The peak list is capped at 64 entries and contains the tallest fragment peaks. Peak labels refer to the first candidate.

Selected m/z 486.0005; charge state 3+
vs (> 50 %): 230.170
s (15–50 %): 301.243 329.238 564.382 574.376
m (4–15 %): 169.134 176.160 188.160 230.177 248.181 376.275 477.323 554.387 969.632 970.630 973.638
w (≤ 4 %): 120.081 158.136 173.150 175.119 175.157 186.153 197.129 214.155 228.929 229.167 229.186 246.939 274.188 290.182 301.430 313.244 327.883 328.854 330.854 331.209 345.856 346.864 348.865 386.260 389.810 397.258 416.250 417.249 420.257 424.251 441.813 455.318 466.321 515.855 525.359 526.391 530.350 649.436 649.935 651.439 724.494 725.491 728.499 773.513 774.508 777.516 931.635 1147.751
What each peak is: intact tag = 230.170 | a1 = 301.243 | b1 = 329.238 | y1 = 376.275 | b4++ = 441.813 | y4++ = 466.321 | y2 = 477.323 | y5++ = 515.855 | b3 = 525.359 | int(PVK(tmt)) = 554.387 | y6++ = 564.382 | y3 = 574.376 | int(PVK(tmt)P) = 651.439 | precursor++ = 728.499 | y4 = 931.635
Possible identities: {"(tmt)-VPVK(tmt)PTK(tmt)": "almost certain, 99%"}
Mods: a TMT 6/10/11-plex tag on the N-terminus, a TMT 6/10/11-plex tag on K4 and a TMT 6/10/11-plex tag on K7
Molecular formula: C60[13C]12H125N12[15N]3O15
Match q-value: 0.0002
Protein's organism: Mus musculus

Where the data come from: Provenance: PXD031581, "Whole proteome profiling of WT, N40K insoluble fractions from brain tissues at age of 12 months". Sample from Mus musculus. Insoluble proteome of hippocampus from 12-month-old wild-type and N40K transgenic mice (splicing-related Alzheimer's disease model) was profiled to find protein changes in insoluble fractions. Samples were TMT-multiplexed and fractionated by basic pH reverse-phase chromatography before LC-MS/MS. The sample: run type: fraction series; material: hippocampus; time: 12 months of age; extract: RIPA-insoluble fraction (8 M urea, 2% SDS); tmt mix: wild type and N40K transgenic; fraction: 36. The peptides come from proteins digested with trypsin. These are HCD spectra acquired on Q Exactive HF.